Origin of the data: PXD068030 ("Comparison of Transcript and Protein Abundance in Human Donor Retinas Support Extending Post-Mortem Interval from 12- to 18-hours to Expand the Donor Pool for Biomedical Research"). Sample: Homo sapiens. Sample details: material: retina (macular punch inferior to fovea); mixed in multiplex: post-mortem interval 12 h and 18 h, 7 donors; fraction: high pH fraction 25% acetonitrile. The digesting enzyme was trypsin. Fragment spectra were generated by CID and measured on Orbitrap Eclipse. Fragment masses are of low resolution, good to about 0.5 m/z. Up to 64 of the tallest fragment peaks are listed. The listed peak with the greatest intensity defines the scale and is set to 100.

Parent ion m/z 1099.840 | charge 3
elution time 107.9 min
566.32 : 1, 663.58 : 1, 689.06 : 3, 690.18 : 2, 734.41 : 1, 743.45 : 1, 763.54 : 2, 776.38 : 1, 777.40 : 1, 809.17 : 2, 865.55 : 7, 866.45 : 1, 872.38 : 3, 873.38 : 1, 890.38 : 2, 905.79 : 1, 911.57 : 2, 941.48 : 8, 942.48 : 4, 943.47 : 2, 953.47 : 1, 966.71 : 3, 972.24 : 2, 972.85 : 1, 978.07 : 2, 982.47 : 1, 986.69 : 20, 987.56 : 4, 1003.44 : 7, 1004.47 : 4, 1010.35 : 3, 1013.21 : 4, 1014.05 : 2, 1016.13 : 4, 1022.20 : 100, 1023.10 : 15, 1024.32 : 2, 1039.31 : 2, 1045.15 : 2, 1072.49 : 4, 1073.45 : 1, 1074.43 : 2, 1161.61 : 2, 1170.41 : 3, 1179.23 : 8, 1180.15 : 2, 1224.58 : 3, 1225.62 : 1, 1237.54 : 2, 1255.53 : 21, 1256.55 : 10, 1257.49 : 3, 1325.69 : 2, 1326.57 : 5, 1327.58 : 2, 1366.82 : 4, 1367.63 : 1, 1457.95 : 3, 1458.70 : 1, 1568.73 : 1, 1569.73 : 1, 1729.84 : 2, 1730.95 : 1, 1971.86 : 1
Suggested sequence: [+304.2071]-GFSQEELETC[+57.0215]MINQAPGC[+57.0215]PDYSILSF
Assignment confidence: 0.90
PTMs: a TMTpro tag on the N-terminus, carbamidomethylation on C10 and carbamidomethylation on C18 | Theoretical neutral mass: 3296.5000 Da | Backbone bonds with an ion: 6 of 25 | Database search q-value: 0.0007 | Precursor neutral mass: 3296.498 Da | Peptide ends: one end was not made by the enzyme
Peak assignments:
566.32 : 1 = unassigned, 663.58 : 1 = unassigned, 689.06 : 3 = unassigned, 690.18 : 2 = unassigned, 734.41 : 1 = unassigned, 743.45 : 1 = unassigned, 763.54 : 2 = unassigned, 776.38 : 1 = unassigned, 777.40 : 1 = unassigned, 809.17 : 2 = unassigned, 865.55 : 7 = unassigned, 866.45 : 1 = unassigned, 872.38 : 3 = unassigned, 873.38 : 1 = unassigned, 890.38 : 2 = unassigned, 905.79 : 1 = unassigned, 911.57 : 2 = unassigned, 941.48 : 8 = y8, 942.48 : 4 = y8 isotope, 943.47 : 2 = unassigned, 953.47 : 1 = unassigned, 966.71 : 3 = unassigned, 972.24 : 2 = unassigned, 972.85 : 1 = unassigned, 978.07 : 2 = unassigned, 982.47 : 1 = unassigned, 986.69 : 20 = b14 2+, 987.56 : 4 = unassigned, 1003.44 : 7 = unassigned, 1004.47 : 4 = unassigned, 1010.35 : 3 = unassigned, 1013.21 : 4 = unassigned, 1014.05 : 2 = unassigned, 1016.13 : 4 = unassigned, 1022.20 : 100 = b15 2+, 1023.10 : 15 = unassigned, 1024.32 : 2 = unassigned, 1039.31 : 2 = unassigned, 1045.15 : 2 = unassigned, 1072.49 : 4 = unassigned, 1073.45 : 1 = unassigned, 1074.43 : 2 = unassigned, 1161.61 : 2 = unassigned, 1170.41 : 3 = unassigned, 1179.23 : 8 = b18 2+, 1180.15 : 2 = unassigned, 1224.58 : 3 = b8, 1225.62 : 1 = b8 isotope, 1237.54 : 2 = unassigned, 1255.53 : 21 = y11, 1256.55 : 10 = y11 isotope, 1257.49 : 3 = unassigned, 1325.69 : 2 = unassigned, 1326.57 : 5 = y12, 1327.58 : 2 = y12 isotope, 1366.82 : 4 = b21 2+, 1367.63 : 1 = unassigned, 1457.95 : 3 = unassigned, 1458.70 : 1 = unassigned, 1568.73 : 1 = y14, 1569.73 : 1 = y14 isotope, 1729.84 : 2 = b12, 1730.95 : 1 = b12 isotope, 1971.86 : 1 = b14